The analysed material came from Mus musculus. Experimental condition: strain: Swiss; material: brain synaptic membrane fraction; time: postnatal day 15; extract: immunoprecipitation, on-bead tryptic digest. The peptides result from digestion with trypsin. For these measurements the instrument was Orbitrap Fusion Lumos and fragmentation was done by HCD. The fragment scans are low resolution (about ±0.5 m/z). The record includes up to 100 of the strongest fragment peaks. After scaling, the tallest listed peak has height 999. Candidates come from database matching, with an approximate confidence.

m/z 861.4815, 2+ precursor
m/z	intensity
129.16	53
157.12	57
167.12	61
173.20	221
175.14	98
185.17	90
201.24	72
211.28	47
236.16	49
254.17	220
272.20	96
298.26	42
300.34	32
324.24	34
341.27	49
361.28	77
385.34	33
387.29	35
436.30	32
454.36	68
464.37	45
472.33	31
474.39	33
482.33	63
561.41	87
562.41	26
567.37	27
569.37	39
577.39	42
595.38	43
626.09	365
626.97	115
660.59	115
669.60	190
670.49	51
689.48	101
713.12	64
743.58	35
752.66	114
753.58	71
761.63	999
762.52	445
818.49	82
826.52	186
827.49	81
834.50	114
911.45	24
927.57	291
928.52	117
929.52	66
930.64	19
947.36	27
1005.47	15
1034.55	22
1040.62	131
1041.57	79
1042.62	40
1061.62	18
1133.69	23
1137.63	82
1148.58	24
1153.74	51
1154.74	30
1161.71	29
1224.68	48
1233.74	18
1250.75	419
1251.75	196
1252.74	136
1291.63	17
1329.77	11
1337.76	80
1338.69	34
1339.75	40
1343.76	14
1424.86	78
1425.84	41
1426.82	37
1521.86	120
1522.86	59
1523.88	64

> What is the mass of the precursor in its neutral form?
Using (m/z − 1.00728) × 2, the mass is 1720.948 Da.

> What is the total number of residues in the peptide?
Length: 16 residues.

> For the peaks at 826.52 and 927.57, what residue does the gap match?
The separation is 101.05, consistent with threonine (T) at residue mass 101.05.

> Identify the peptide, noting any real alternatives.
SLPSSPLLTHQSISVR (prob. 99%)

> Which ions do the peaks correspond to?
761.63 [y14 2+] | 1250.75 [y11] | 626.09 [y11 2+] | 927.57 [y8] | 173.20 [a2] | 1251.75 [y11 isotope] | 669.60 [y12 2+] | 826.52 [y7] | 1040.62 [y9] | 1521.86 [y14] | 928.52 [y8 isotope] | 660.59 [y12-H2O 2+] | 752.66 [y14-H2O 2+] | 689.48 [y6] | 175.14 [y1] | 561.41 [y5] | 827.49 [y7 isotope] | 1337.76 [y12] | 1041.57 [y9 isotope] | 1424.86 [y13] | 361.28 [y3] | 201.24 [b2] | 454.36 [b5-H2O] | 713.12 [y13 2+] | 1522.86 [y14 isotope] | 157.12 [y1-H2O] | 1153.74 [y10] | 464.37 [y8 2+] | 298.26 [b3] | 577.39 [y10 2+] | 1425.84 [y13 isotope] | 569.37 [b6] | 1338.69 [y12 isotope] | 385.34 [b4] | 474.39 [y4] | 472.33 [b5] | 1154.74 [y10 isotope] | 1161.71 [b11] | 562.41 [y5 isotope] | 1133.69 [a11] | 1233.74 [y11-NH3] | 1343.76 [b13-H2O]

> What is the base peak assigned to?
m/z 761.63 is labelled y14 2+, which refers to the last 14 residues (PSSPLLTHQSISVR), charge 2+.

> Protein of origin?
Tetratricopeptide repeat, ankyrin repeat and coiled-coil containing 2 (Tanc2, A0A140LJD2), residues 61 to 76.